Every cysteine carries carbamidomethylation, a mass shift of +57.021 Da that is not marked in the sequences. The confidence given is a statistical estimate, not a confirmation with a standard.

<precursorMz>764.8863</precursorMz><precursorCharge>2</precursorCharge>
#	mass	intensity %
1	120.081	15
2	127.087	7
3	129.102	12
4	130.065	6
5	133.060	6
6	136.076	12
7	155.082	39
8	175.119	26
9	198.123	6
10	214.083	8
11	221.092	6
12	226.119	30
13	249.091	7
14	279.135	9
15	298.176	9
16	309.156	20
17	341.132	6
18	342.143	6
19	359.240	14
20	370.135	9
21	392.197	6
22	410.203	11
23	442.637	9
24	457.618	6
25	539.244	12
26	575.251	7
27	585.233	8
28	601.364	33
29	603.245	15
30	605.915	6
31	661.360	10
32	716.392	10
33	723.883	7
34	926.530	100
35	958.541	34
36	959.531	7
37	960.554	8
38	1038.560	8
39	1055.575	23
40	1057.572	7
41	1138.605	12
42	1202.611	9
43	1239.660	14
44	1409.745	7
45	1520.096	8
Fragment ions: 175.119: y1 | 359.240: y3 | 601.364: y5 | 716.392: y6 | 926.530: y8 | 1055.575: y9 | 1202.611: y10 | 155.082: b2 | 226.119: b3 | 603.245: b6 | 1138.605: y10-CH4SO | 1239.660: y11-CH4SO | 309.156: b4-H2O | 410.203: b5-CH4SO | 539.244: b6-CH4SO | 585.233: b6-H2O | 127.087: a2 | 198.123: a3 | 575.251: a6 | 249.091: int(TM(+15.99))
Peptide: PGATM(+15.99)EPLDLEALR
Match probability: 0.99
PTMs: oxidation on M5; Calculated monoisotopic mass: 1527.7603 Da; Bonds covered: 9 of 13; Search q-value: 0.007; Source protein: Pyruvate carboxylase (PTSG_12562, F2UEH3); Protein's organism: Salpingoeca rosetta; Precursor neutral mass: 1527.758 Da; Order not fixed by the main ion series: P1-G2, P7-L8, L10-E11, A12-L13

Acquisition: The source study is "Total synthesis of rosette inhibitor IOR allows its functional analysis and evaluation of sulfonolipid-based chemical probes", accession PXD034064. The study examines the function and protein binding partners of the bacterial sulfonolipid IOR-1A, an inhibitor of rosette formation in the choanoflagellate Salpingoeca rosetta. Synthetic photoaffinity IOR probes were applied to live cells or lysates of S. rosetta and of the bacteria Algoriphagus machipongonensis and Echinicola pacifica. After UV crosslinking, probe-bound proteins were enriched and identified by chemical proteomics. Photoaffinity probe (7.5 µM) labelling with UV crosslinking, then click chemistry to biotin-TAMRA. Streptavidin enrichment with on-bead trypsin/Lys-C digestion, or in-gel digestion. Nano-LC on a 50 cm C18 column, DDA on Q Exactive Plus/HF. Peptides were produced with trypsin as the protease.